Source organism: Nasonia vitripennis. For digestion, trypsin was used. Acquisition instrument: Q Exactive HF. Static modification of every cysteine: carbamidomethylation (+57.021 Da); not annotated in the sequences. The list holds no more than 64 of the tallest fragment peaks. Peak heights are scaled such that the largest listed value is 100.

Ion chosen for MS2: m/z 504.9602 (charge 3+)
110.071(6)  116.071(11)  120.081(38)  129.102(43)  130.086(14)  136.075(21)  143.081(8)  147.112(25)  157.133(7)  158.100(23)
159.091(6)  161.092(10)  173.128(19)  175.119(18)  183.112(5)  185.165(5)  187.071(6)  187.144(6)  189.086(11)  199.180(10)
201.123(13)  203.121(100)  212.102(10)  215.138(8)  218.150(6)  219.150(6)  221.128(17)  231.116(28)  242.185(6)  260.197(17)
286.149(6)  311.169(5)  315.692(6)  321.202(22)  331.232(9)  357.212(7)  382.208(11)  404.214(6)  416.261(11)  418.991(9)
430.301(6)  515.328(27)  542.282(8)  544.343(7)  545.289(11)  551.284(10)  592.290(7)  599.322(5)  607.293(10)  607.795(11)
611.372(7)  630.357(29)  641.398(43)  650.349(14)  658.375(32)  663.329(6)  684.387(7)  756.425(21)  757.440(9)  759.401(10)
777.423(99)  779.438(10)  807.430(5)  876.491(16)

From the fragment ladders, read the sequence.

Taking the precursor at m/z 504.9602 with its charge of 3+, we get a neutral mass of 1511.859 Da.

y ladder as read from the C-terminus, with water plus a proton (19.018) as the base:
y1 147.112: +128.094 = K
y2 260.197: +113.085 = L/I
y3 331.232: +71.035 = A
y4 430.301: +99.069 = V
y5 544.343: +114.042 = N
y6 641.398: +97.055 = P
y7 756.425: +115.027 = D
Subtracting the last y ion from MH+: 756.44 = an unresolved gap

The b series is read from the N-terminus and starts from a proton (1.007):
b2 189.086: +188.079 = a gap (could be G + M, or S + T, in either order)
b 545.289: +356.203 = an unresolved gap
b 658.375: +113.086 = L/I
b 757.440: +99.065 = V

That gives {188.079}{356.203}LVDPNVALK; these steps do not settle the rest. L = Leu or Ile.

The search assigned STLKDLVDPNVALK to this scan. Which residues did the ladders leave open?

- ST: calculated 188.080, observed 188.079
- LKD: calculated 356.206, observed 356.203
The whole peptide comes to 1511.856 Da, against 1511.859 measured.

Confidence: very high, 99%
What each peak is: y1-H2O (129.102) | y6 (641.398) | b6 (658.375) | y1 (147.112) | y6++ (321.202) | y7 (756.425) | y2 (260.197) | y1-NH3 (130.086) | b5 (545.289) | b2 (189.086) | int PNVA (382.208) | a2 (161.092) | y3 (331.232) | b7 (757.440) | b10++ (542.282) | y5 (544.343) | int LKD (357.212) | y2-H2O (242.185) | y4 (430.301) | int PNV (311.169)
Likely co-fragmented peptide: MVFDVIQR, charge 2, m/z 504.27; its peaks: y1 (175.119) | b2 (231.116) | y3 (416.261) | y4 (515.328) | y5 (630.357) | y6 (777.423) | y7 (876.491)